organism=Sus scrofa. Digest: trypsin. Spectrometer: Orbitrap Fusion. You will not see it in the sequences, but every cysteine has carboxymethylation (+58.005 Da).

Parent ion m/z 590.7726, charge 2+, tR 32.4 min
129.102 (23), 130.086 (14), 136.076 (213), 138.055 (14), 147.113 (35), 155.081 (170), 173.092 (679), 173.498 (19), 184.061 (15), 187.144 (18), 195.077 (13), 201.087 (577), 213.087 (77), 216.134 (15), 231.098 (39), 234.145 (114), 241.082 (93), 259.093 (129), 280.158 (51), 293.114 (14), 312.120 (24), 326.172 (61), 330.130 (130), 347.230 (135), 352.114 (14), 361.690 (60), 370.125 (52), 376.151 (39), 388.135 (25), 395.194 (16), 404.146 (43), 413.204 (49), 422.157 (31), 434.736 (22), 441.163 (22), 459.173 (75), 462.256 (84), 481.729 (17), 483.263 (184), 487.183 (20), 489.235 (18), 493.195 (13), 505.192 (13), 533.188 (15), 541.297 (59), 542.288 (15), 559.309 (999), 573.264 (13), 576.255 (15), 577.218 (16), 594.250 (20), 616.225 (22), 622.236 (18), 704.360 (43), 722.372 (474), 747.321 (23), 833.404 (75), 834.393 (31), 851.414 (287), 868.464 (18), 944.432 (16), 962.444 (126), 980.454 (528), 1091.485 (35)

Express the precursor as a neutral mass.
Mass (neutral) 1179.531 Da, computed as (m/z − 1.00728) × 2.

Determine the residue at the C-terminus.
Lysine, i.e. K.

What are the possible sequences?
1. AEEEYPDLSK, probability 0.99

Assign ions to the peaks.
129.10 [y_1-H2O] | 130.09 [y_1-NH3] | 136.08 [immonium Y] | 147.11 [y_1] | 173.09 [a_2] | 201.09 [b_2] | 213.09 [internal-PD] | 216.13 [y_2-H2O] | 231.10 [internal-EE-CO] | 234.15 [y_2] | 241.08 [internal-EE-H2O] | 259.09 [internal-EE] | 280.16 [y_5^2] | 293.11 [internal-EY] | 312.12 [b_3-H2O] | 326.17 [internal-PDL] | 330.13 [b_3] | 347.23 [y_3] | 361.69 [y_6^2] | 370.13 [internal-EEE-H2O] | 376.15 [internal-YPD] | 388.14 [internal-EEE] | 404.15 [internal-EEY-H2O] | 413.20 [internal-PDLS] | 422.16 [internal-EEY] | 441.16 [b_4-H2O] | 459.17 [b_4] | 462.26 [y_4] | 481.73 [y_8-H2O^2] | 489.24 [internal-YPDL] | 505.19 [internal-EYPD] | 541.30 [y_5-H2O] | 542.29 [y_5-NH3] | 559.31 [y_5] | 622.24 [b_5] | 704.36 [y_6-H2O] | 722.37 [y_6] | 833.40 [y_7-H2O] | 834.39 [y_7-NH3] | 851.41 [y_7] | 962.44 [y_8-H2O] | 980.45 [y_8] | 1091.49 [y_9-H2O]

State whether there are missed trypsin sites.
None were missed.